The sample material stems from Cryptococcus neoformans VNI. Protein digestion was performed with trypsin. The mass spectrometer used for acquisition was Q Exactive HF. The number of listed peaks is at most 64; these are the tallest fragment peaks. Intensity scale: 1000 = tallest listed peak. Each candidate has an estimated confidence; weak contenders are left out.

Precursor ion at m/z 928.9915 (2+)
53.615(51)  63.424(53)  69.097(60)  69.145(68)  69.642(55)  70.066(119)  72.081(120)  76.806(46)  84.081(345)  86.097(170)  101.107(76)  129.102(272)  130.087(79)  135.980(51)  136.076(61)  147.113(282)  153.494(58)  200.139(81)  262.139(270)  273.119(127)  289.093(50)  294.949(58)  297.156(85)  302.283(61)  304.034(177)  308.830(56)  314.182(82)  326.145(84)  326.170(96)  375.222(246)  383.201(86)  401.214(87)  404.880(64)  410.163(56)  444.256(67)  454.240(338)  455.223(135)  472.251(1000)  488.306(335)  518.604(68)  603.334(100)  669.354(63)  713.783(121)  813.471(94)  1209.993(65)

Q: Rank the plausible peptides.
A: KANSAPAEFQPLDLLDK (near certain, 99%)

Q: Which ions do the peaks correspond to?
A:
70.07  imm. P
84.08  imm. K-NH3
86.10  imm. L/I
101.11  a1
129.10  y1-H2O
130.09  y1-NH3
147.11  y1
200.14  b2
262.14  y2
273.12  int(ANS)
297.16  b3-NH3
314.18  b3
326.17  int(PLD)
375.22  y3
383.20  b4-H2O
401.21  b4
444.26  a5
454.24  b5-H2O
455.22  b5-NH3
472.25  b5
488.31  y4
603.33  y5
813.47  y7

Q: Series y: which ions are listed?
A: y1, y2, y3, y4, y5 and y7.

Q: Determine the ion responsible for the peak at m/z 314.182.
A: m/z 314.182 = b3; the first 3 residues (KAN), charge 1+.